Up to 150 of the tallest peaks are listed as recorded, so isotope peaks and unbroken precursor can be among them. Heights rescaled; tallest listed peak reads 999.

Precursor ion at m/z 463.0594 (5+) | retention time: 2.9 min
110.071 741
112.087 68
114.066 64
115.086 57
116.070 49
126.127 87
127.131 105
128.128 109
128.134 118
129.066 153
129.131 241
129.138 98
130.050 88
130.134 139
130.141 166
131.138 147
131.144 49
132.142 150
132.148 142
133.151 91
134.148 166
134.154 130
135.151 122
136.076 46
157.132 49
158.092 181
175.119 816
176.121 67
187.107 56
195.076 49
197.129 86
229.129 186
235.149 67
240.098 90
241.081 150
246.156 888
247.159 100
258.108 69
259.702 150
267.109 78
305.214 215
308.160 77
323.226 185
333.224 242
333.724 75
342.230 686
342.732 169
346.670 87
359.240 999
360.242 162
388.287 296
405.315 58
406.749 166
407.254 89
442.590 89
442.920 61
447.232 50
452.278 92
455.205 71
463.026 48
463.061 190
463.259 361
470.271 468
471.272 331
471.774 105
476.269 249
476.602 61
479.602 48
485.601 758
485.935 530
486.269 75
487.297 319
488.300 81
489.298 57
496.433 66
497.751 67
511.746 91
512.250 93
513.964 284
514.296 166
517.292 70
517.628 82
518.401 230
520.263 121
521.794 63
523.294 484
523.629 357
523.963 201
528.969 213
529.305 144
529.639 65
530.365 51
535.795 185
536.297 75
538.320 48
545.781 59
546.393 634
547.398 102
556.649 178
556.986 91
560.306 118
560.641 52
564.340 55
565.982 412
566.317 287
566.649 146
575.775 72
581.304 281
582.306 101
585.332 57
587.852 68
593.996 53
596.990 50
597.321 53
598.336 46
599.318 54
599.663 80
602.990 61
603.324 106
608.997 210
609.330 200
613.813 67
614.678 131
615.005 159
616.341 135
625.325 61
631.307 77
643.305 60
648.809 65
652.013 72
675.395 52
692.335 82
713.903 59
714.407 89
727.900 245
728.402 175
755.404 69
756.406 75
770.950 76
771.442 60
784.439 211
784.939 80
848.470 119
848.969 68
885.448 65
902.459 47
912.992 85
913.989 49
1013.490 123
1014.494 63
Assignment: K[TMTpro]IHEEEVRELQEQLAR
Posterior probability: 80%
Not ruled out: [TMTpro]-KIHEEEVRELQEQLAR (confidence 20%)
These differ only in where the modification sits.
Protein match: Glial fibrillary acidic protein (GFAP, P14136)
Observed mass: 2310.261 Da
Peak assignments (best match):
ion	m/z
y3	359.240
y2	246.156
y1	175.119
b9+++	485.601
Imm-H	110.071
b3++	342.230
b2	546.393
b9+++ iso1	485.935
b10+++	523.294
y4-NH3	470.271
b11+++	565.982
precursor^5 iso1	463.259
b10+++ iso1	523.629
y4	487.297
b11+++ iso1	566.317
b9++	727.900
b3-H2O++	333.224
tag reporter	129.131
a2	518.401
whole tag	305.214
b10++	784.439
b12+++	608.997
b10+++ iso2	523.963
b12+++ iso1	609.330
precursor^5	463.061
y2-NH3	229.129
b6++	535.795
y1-NH3	158.092
b9++ iso1	728.402
b3++ iso1	342.732
tag reporter	130.141
b4++	406.749
tag reporter	134.148
y3 iso1	360.242
tag reporter	132.142
tag reporter	131.138
b11+++ iso2	566.649
tag reporter	132.148
tag reporter	130.134
y5	616.341
tag reporter	134.154
tag reporter	135.151
b11++	848.470
tag reporter	128.134
tag reporter	128.128
tag reporter	127.131
b2 iso1	547.398
y2 iso1	247.159
tag reporter	129.138
tag reporter	133.151
int QE-H2O	240.098
b8+++	442.590
b4++ iso1	407.254
tag reporter	126.127
b12++	912.992
y4 iso1	488.300
b10++ iso1	784.939
int HE	267.109
b3-H2O++ iso1	333.724
b6++ iso1	536.297
b9+++ iso2	486.269
int QE	258.108
b11++ iso1	848.969
Imm-R-NH3	112.087
y1 iso1	176.121
b8+++ iso1	442.920
a1	405.315
b7++	585.332
y5-NH3	599.318
tag reporter	131.144
y5-H2O	598.336

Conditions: The sample was obtained from Homo sapiens. Sample details: run type: fraction series; material: spinal cord tissue; extract: high-pH reversed-phase peptide fraction; fraction: 54. Digestion was done with trypsin. For these measurements the instrument was Orbitrap Astral and fragmentation was done by HCD.